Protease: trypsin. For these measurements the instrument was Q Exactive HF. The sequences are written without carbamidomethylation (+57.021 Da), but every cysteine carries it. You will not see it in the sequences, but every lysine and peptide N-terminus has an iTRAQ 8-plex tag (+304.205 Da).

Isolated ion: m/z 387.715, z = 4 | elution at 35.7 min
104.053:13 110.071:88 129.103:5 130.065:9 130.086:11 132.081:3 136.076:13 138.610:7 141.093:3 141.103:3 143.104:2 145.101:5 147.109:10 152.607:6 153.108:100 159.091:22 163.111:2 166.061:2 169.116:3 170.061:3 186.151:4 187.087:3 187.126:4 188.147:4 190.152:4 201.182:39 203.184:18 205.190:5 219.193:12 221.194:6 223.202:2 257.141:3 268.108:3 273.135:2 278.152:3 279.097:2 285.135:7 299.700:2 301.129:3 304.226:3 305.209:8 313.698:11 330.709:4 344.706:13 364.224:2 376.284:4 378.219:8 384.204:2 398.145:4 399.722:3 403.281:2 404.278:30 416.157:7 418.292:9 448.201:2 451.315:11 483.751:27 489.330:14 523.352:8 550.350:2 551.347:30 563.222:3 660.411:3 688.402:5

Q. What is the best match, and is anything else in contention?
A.
1. VFHYDMK - 95%

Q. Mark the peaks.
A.
110.071 → Imm-H
404.278 → b1
551.347 → b2
483.751 → b5(2+)
136.076 → Imm-Y
104.053 → Imm-M
344.706 → b3(2+)
451.315 → y1
305.209 → whole tag
523.352 → a2
416.157 → int(HYD)
688.402 → b3
376.284 → a1
563.222 → int(FHYD)
660.411 → a3

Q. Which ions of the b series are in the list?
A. b1, b2, b3 and b5.